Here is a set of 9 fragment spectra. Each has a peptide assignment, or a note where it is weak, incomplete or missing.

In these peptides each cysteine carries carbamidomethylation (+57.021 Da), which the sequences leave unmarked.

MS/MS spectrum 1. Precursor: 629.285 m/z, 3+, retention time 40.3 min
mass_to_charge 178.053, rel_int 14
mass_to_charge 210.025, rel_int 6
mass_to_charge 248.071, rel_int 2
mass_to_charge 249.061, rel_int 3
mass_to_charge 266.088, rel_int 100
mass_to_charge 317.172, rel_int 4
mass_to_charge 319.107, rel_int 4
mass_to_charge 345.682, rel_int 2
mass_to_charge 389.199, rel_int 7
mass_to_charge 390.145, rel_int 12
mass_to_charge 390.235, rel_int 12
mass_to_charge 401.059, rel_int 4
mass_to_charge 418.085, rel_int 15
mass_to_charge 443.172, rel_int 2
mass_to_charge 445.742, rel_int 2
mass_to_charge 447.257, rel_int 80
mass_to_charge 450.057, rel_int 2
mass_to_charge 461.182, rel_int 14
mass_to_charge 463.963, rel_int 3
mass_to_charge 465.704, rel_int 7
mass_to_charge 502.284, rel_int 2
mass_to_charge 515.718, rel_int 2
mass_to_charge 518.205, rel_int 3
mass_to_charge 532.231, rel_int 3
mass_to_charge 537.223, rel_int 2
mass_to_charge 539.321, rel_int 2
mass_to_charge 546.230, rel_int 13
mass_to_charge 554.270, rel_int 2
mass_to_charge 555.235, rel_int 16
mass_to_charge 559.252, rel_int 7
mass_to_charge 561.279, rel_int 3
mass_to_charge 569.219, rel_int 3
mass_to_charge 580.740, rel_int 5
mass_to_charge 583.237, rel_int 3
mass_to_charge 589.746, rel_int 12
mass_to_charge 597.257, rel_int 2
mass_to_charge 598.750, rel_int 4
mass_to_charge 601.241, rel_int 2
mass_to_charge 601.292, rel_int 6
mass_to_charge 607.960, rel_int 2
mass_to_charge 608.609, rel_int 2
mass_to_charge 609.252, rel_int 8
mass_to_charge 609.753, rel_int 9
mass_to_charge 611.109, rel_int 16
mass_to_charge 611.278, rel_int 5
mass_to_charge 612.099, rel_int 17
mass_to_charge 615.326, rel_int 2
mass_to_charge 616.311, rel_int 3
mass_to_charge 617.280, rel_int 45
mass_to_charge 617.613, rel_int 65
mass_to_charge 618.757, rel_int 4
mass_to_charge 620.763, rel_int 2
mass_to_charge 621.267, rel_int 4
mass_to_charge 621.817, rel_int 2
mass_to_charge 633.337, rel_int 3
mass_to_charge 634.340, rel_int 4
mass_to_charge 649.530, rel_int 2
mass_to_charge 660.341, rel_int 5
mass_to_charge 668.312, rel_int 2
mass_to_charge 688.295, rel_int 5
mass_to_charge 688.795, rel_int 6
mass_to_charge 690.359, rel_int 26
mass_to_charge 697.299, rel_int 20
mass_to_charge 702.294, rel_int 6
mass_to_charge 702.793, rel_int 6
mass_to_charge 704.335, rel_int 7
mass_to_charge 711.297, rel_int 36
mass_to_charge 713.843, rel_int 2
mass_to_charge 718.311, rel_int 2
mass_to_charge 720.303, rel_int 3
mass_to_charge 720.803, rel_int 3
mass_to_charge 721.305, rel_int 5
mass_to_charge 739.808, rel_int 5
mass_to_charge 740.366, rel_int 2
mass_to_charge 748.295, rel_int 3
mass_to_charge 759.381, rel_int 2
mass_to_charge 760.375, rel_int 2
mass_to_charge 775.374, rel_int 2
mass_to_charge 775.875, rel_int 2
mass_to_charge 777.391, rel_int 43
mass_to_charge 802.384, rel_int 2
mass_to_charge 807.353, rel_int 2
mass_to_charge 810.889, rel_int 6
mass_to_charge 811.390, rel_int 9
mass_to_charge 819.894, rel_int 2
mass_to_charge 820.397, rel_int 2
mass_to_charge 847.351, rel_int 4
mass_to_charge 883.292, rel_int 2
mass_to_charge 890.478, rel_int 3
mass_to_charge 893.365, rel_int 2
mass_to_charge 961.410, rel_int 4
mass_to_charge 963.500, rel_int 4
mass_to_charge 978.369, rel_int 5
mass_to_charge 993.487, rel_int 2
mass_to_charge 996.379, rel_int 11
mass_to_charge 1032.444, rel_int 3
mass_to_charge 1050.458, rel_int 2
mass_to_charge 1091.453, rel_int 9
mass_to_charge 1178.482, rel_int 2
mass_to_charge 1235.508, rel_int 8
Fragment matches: none
Potential peptides: unknown

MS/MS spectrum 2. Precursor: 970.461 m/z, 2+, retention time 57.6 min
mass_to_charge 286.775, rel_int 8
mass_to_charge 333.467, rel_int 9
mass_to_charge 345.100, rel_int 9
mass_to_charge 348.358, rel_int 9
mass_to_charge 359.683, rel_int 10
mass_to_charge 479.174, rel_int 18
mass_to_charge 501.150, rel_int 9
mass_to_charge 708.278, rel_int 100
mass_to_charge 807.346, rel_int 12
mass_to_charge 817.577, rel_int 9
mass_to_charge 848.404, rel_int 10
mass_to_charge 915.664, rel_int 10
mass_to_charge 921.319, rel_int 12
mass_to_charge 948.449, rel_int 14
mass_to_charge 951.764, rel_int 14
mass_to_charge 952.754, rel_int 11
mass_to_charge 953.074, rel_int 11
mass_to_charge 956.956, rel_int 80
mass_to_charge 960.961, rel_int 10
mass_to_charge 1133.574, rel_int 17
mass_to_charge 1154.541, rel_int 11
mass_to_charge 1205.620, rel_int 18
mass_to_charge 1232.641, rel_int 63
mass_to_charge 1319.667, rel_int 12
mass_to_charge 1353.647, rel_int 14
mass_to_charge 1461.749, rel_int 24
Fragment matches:
m/z 1133.574: y10
m/z 1319.667: y11 +W
m/z 807.346: b7
Potential peptides:
* AFESGEWSQETAEKRGK [about even, 60%]

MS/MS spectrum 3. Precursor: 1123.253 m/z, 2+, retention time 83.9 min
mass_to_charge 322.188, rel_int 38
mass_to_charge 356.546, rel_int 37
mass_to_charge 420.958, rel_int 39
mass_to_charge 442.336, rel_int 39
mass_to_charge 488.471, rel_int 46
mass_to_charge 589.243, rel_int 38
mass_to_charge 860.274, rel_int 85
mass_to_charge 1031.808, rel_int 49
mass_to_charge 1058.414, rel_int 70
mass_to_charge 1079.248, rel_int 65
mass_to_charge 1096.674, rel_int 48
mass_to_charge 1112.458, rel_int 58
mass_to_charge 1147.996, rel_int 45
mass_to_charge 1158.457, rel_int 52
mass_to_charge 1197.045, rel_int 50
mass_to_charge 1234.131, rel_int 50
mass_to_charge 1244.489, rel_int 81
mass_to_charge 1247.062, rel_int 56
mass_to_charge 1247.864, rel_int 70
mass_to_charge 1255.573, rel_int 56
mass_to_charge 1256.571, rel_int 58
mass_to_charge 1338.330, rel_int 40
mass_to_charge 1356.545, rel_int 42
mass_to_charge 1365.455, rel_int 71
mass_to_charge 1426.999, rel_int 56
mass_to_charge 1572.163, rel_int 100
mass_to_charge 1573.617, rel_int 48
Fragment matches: none
Potential peptides: unidentified

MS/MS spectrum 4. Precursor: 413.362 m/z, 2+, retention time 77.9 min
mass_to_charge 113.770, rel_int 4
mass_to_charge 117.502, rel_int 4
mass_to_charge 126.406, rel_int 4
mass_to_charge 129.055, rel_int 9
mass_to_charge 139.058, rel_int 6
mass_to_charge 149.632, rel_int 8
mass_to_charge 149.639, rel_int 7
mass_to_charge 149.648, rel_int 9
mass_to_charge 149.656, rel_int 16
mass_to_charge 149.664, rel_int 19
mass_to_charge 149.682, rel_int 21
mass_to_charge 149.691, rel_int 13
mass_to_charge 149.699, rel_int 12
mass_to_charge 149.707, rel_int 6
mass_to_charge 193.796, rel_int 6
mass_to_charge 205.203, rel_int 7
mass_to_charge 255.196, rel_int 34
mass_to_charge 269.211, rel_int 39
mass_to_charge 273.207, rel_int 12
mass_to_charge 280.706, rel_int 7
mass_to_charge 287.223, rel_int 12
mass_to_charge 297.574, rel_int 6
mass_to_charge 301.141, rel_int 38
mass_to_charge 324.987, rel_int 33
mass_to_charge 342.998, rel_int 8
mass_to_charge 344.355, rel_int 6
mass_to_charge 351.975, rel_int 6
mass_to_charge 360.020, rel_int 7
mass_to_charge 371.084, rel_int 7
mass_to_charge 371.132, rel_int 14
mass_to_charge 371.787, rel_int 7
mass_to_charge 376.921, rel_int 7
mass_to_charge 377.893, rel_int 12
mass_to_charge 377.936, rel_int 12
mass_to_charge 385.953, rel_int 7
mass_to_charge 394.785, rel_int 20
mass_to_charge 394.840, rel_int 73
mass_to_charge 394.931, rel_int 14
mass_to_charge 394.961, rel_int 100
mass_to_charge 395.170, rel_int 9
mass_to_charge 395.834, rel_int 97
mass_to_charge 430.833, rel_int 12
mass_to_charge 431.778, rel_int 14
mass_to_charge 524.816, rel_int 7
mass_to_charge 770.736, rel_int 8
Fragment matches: none
Potential peptides: none found

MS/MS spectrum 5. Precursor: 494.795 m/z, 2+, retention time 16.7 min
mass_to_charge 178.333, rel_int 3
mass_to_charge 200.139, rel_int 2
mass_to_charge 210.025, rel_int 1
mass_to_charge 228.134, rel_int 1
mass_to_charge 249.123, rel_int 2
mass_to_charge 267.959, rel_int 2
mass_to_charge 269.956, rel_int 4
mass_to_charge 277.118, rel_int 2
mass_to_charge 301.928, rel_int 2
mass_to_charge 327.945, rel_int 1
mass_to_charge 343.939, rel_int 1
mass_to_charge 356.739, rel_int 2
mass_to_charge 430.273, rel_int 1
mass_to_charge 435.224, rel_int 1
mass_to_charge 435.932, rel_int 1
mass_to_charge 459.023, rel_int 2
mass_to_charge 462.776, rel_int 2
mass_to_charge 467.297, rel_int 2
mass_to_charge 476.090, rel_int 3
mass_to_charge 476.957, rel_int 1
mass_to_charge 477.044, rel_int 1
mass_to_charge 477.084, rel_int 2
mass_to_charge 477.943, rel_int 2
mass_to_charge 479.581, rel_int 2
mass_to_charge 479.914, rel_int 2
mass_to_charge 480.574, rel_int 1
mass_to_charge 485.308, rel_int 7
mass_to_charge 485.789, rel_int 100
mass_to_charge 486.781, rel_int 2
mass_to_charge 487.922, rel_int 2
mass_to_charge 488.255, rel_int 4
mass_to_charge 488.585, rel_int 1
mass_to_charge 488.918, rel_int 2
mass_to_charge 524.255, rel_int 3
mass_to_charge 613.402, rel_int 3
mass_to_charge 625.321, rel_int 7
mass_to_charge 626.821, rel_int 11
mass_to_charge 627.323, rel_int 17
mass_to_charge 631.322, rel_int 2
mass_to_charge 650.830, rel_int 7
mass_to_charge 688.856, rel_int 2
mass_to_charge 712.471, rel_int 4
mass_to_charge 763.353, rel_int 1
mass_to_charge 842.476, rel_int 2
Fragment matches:
m/z 485.308: y5
m/z 613.402: y6 +K
m/z 712.471: y7 +V
m/z 356.739: y7++
m/z 430.273: y8++ +F
m/z 277.118: b2 +EF
m/z 842.476: b8
m/z 249.123: a2
m/z 485.789: precursor-H2O++
Potential peptides:
* EFVKPAGLK [more likely than not, 80%]

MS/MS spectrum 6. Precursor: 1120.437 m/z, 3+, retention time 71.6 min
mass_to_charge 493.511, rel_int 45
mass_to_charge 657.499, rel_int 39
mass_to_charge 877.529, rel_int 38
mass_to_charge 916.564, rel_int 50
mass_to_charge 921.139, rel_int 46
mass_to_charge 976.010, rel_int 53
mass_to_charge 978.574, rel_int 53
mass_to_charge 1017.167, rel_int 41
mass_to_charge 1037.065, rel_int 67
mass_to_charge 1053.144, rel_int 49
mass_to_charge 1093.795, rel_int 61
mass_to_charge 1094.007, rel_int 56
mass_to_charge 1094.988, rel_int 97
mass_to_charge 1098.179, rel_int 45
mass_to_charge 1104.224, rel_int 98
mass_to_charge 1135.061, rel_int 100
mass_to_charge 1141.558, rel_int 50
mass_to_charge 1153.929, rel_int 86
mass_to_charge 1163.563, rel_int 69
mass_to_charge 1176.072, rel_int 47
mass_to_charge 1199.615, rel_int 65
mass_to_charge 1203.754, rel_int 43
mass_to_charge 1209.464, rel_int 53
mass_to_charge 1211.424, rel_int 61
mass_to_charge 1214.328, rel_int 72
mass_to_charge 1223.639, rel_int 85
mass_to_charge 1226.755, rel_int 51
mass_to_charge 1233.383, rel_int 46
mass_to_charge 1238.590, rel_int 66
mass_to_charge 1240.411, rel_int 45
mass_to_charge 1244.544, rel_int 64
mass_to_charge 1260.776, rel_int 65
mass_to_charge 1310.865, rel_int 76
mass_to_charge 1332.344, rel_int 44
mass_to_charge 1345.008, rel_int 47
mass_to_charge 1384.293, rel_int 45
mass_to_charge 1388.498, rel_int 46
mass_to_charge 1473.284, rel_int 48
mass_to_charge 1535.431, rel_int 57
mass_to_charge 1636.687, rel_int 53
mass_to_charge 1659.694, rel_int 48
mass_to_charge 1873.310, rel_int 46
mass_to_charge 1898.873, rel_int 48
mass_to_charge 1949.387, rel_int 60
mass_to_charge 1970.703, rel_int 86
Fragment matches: none
Potential peptides: none found

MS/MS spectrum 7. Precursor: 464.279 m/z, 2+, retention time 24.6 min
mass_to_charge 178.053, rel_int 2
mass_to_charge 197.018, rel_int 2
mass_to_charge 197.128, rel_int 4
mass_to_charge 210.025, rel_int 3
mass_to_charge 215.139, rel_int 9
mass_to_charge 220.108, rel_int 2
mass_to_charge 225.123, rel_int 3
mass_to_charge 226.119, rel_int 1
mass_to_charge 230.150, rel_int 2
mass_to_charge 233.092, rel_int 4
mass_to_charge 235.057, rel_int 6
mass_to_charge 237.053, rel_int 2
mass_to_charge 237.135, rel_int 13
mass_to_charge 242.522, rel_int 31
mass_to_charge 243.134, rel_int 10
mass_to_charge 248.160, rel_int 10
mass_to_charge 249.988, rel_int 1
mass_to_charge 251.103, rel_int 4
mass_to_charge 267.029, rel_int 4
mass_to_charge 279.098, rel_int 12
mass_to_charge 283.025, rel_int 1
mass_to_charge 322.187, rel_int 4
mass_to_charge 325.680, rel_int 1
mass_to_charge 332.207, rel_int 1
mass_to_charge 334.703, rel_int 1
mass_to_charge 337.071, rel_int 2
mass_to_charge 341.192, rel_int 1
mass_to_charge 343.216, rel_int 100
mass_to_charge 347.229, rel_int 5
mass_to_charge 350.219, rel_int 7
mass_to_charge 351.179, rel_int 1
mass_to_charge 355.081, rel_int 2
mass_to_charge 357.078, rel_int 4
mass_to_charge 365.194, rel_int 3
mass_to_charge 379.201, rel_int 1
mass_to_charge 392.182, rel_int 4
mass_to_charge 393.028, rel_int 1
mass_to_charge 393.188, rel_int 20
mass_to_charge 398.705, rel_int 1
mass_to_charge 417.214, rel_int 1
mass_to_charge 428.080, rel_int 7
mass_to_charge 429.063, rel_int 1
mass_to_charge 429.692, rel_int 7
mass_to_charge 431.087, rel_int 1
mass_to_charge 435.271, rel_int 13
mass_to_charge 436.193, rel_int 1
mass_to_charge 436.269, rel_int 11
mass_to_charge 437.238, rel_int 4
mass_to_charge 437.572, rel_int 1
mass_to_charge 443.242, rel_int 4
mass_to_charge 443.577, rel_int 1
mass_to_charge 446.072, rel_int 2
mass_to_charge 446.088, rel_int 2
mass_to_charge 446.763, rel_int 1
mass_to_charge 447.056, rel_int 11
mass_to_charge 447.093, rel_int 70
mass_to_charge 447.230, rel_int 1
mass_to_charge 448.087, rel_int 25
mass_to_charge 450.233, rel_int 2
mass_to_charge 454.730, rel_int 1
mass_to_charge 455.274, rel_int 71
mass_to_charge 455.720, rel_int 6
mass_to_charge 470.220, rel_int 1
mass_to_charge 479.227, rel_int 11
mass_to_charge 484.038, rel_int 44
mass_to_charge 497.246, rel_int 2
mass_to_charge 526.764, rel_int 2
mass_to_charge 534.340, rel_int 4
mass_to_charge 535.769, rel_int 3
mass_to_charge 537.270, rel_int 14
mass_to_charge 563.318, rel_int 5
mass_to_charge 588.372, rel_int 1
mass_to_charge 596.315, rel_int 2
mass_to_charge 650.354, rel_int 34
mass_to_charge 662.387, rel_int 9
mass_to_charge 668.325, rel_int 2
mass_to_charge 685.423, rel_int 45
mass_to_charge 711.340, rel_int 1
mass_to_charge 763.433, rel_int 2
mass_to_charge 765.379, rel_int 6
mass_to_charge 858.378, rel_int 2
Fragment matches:
m/z 248.160: y2 +TK
m/z 347.229: y3 +V
m/z 588.372: y5 +QL
m/z 685.423: y6 +P
m/z 343.216: y6++
m/z 243.134: b2 +EI
m/z 230.150: y2-H2O
m/z 334.703: y6-NH3++
m/z 225.123: b2-H2O
m/z 450.233: b4-H2O
m/z 563.318: b5-H2O
m/z 662.387: b6-H2O
m/z 763.433: b7-H2O
m/z 215.139: a2
m/z 455.274: precursor-H2O++
Potential peptides:
* EIPQLVTK [less likely, 35%]

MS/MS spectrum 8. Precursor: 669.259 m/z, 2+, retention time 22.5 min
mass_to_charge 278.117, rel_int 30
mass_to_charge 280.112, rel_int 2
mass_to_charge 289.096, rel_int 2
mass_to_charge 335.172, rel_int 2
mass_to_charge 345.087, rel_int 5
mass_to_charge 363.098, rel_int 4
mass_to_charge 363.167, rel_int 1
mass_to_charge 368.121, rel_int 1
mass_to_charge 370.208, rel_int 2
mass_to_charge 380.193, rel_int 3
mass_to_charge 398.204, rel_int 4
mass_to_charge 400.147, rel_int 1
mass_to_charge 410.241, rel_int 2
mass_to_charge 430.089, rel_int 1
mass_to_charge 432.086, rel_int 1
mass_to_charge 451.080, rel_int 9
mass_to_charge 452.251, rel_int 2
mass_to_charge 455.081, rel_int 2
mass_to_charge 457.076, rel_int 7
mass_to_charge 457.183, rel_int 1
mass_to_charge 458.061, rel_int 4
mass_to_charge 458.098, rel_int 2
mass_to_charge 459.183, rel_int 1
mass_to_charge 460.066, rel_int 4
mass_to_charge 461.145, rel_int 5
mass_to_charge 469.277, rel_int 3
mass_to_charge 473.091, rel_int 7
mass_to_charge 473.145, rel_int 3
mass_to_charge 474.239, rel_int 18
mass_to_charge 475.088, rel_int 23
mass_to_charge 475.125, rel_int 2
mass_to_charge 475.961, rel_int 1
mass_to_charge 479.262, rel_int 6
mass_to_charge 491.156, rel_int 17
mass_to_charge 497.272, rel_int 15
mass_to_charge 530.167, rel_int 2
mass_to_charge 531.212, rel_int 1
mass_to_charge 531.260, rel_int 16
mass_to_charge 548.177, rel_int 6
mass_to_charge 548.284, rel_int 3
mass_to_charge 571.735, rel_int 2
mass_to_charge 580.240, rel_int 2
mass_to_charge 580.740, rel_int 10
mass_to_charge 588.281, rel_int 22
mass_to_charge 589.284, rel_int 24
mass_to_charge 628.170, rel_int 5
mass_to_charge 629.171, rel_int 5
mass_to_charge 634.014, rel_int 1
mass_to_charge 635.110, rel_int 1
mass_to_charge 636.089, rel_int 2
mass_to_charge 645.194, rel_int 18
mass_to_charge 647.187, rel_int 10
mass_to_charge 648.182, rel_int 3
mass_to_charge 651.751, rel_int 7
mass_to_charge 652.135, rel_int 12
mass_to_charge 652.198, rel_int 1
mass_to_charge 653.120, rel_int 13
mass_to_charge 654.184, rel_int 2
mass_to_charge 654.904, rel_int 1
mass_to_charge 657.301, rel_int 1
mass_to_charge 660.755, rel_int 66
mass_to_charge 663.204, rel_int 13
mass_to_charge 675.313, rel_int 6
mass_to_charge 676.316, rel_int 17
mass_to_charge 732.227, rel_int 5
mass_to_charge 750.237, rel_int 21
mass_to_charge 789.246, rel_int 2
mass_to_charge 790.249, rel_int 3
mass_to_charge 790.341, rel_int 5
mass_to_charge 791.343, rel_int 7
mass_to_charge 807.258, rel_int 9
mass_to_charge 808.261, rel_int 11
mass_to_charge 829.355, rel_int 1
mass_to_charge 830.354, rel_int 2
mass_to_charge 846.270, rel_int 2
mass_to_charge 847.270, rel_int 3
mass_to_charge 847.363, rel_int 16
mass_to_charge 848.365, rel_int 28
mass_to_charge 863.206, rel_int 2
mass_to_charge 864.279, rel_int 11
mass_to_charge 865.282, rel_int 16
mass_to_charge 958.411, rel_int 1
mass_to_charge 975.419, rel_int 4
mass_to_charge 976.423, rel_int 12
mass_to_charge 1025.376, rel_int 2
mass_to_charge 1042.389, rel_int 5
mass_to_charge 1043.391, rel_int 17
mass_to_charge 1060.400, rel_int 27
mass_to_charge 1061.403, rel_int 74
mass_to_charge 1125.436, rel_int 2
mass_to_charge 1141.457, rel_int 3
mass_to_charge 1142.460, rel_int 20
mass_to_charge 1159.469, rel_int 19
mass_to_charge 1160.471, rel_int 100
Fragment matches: none
Potential peptides: none found

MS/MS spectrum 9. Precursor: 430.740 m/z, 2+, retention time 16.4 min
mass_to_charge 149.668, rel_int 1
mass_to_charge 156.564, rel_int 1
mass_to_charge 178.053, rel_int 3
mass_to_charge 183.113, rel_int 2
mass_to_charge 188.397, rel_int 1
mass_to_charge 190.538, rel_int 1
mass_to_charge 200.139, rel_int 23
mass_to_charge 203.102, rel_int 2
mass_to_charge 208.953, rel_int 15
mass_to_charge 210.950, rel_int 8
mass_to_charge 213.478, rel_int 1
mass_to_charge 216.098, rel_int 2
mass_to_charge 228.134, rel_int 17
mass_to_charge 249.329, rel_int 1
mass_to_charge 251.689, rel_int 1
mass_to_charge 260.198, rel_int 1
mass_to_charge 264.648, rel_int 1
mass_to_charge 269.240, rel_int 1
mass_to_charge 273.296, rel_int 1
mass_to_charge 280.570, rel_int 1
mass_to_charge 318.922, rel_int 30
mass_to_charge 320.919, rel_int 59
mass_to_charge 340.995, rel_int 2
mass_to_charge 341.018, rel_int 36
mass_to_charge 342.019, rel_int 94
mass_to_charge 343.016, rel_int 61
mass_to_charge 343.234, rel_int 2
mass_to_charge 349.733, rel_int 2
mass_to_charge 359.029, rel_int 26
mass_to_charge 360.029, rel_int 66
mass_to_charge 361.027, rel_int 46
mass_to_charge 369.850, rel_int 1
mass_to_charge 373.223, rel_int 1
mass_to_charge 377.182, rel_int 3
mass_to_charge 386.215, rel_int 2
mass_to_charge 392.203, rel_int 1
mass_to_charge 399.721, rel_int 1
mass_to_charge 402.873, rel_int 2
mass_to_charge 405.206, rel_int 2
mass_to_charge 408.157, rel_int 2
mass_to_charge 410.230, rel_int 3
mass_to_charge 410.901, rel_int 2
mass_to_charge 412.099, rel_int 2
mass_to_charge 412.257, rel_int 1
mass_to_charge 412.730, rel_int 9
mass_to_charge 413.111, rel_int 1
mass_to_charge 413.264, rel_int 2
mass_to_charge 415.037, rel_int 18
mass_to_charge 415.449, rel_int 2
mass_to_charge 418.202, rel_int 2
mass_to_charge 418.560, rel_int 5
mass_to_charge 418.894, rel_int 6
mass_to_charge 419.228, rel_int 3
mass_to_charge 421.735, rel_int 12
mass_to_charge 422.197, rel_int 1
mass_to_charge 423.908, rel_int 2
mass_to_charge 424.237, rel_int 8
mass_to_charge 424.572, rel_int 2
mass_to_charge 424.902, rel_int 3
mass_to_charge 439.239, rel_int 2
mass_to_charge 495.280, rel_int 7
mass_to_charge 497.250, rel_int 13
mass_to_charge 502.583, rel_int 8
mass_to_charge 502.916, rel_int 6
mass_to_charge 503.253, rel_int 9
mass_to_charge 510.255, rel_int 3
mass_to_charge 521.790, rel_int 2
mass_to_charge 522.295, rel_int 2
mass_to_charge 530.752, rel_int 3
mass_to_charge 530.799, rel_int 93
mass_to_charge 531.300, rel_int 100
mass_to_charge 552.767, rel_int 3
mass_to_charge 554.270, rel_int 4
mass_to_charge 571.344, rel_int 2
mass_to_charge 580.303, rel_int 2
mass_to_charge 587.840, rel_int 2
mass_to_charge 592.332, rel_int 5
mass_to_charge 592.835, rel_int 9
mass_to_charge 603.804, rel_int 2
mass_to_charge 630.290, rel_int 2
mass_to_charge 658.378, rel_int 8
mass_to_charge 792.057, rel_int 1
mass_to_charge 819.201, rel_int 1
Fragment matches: none
Potential peptides: no peptide assigned

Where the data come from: The sample was taken from Staphylococcus aureus. The sample: strain: USA300 JE2; material: cells; medium: tryptic soy agar with 100 mM MgCl2; time: 24 h growth; extract: streptavidin enrichment of probe-labelled proteins. Proteins were proteolysed with trypsin. For these measurements the instrument was LTQ Orbitrap and fragmentation was done by CID.